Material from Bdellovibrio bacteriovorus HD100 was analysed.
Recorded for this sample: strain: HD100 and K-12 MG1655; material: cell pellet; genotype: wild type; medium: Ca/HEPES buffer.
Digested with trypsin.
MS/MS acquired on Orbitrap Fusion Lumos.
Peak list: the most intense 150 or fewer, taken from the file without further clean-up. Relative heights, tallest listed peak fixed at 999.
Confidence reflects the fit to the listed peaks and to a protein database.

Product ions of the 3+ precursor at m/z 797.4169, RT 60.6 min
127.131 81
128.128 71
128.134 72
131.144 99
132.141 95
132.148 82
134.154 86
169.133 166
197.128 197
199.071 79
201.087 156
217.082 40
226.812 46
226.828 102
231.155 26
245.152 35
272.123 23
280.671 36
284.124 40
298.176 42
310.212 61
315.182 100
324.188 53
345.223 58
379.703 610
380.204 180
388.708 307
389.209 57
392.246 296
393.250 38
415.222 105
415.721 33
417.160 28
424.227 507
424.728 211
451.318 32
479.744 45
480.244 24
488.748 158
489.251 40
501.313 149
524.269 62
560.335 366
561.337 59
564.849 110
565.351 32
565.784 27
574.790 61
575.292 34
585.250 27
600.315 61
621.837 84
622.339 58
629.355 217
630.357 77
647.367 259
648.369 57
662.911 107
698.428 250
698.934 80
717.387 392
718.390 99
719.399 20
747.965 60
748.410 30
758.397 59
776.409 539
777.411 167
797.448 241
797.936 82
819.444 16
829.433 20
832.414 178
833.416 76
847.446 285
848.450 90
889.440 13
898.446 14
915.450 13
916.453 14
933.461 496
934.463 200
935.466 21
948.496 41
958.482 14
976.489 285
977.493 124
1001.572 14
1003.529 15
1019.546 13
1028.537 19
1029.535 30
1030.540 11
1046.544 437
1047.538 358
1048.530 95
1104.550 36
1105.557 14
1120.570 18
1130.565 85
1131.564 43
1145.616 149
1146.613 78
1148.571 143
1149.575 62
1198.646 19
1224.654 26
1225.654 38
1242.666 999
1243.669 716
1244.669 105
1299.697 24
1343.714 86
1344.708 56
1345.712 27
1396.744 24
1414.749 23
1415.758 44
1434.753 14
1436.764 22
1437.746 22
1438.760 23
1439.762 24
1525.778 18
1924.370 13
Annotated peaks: 1242.666 y12 | 1243.669 y12 M+1 | 776.409 b5 | 933.461 y9 | 1046.544 y10 | 717.387 y7 | 560.335 b3 | 1047.538 y10 M+1 | 392.246 b1 | 976.489 b7 | 847.446 b6 | 647.367 b4 | 629.355 b4-H2O | 934.463 y9 M+1 | 197.128 internal PV | 832.414 y8 | 777.411 b5 M+1 | 169.133 internal PV-CO | 201.087 internal EA | 501.313 y5 | 1145.616 y11 | 1148.571 b9 | 977.493 b7 M+1 | 1244.669 y12 M+2 | 131.144 reporter | 718.390 y7 M+1 | 132.141 reporter | 848.450 b6 M+1 | 134.154 reporter | 1343.714 y13 | 1130.565 b9-H2O | 621.837 y12^2+ | 132.148 reporter | 127.131 reporter | 199.071 internal SE-H2O | 1146.613 y11 M+1 | 630.357 b4-H2O M+1 | 833.416 y8 M+1 | 128.134 reporter | 128.128 reporter | 1149.575 b9 M+1 | 310.212 internal PVI | 561.337 b3 M+1 | 758.397 b5-H2O | 345.223 y3 | 622.339 y12^2+ M+1 | 648.369 b4 M+1 | 1344.708 y13 M+1 | 1131.564 b9-H2O M+1 | 298.176 internal TPV | 948.496 a7 | 217.082 internal SE | 393.250 b1 M+1 | 1225.654 y12-H2O M+1 | 748.410 a5 | 417.160 internal SEAE | 585.250 internal PASEAE | 1345.712 y13 M+2 | 1224.654 y12-H2O | 1439.762 b12-H2O | 1396.744 y14-H2O | 272.123 internal AEA | 1414.749 y14 | 935.466 y9 M+2 | 829.433 b6-H2O | 719.399 y7 M+2 | 1028.537 y10-H2O | 1120.570 a9 | 1525.778 y15-H2O | 958.482 b7-H2O | 916.453 y9-H2O M+1 | 915.450 y9-H2O
Possible sequences:
* [+304.2071]-SPASEAEATPVITDSEGVAVR (99%)
PTMs: a TMTpro tag on the N-terminus; Chemical formula: C95[13C]7H169N25[15N]2O38; Intensity explained: 69%; Cleavages seen: 15 of 20; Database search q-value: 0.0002; Protein match: Outer membrane protein beta-barrel domain-containing protein (Bd0101, Q6MRH9)